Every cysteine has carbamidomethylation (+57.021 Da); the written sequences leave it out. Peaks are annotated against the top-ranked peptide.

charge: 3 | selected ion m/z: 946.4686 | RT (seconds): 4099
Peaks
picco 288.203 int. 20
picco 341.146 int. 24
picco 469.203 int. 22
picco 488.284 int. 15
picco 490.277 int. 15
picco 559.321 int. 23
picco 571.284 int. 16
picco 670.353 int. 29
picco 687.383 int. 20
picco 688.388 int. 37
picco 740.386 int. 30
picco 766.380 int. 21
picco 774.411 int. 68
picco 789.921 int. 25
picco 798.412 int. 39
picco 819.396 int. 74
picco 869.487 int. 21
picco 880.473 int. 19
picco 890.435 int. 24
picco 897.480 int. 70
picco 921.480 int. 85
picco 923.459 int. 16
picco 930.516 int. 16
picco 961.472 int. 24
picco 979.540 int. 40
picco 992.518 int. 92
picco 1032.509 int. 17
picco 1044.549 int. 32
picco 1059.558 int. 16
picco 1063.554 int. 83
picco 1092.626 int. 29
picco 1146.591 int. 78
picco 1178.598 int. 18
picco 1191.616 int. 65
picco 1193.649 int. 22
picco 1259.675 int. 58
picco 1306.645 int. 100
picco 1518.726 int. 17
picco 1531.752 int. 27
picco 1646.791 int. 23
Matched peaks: y2 at 288.203; y4 at 488.284; y5 at 559.321; y6 at 687.383; y7 at 774.411; y8 at 921.480; y9 at 992.518; y10 at 1063.554; y14 at 1531.752; y14^2+ at 766.380; b5 at 571.284; b6 at 670.353; b7 at 798.412; b8 at 897.480; b9 at 1044.549; b10 at 1191.616; b11 at 1306.645; b13 at 1518.726; b14 at 1646.791; a8 at 869.487; int. PDQ at 341.146; int. PDQQ at 469.203
Peptide call: DREGIVQVFFDPDQQAAFSQAAELR
Match confidence: confident
Share of listed intensity explained: 62%; Bond coverage: 17 of 24; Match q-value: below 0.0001; Species: Photorhabdus laumondii; Neutral mass: 2836.384 Da; Order not shown by the fragments: D1-I5, P12-D13, A22-E23, L24-R25
Further peaks fit a co-eluting peptide: GNPTVEAEVHLEGGFVGLAAAPSGASTGSR/3 at m/z 946.81, with y9 at 819.396; y10 at 890.435; y11 at 961.472; y12 at 1032.509

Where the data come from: Taxon: Photorhabdus laumondii. Proteolysis was carried out with trypsin. Instrument of acquisition: Q Exactive.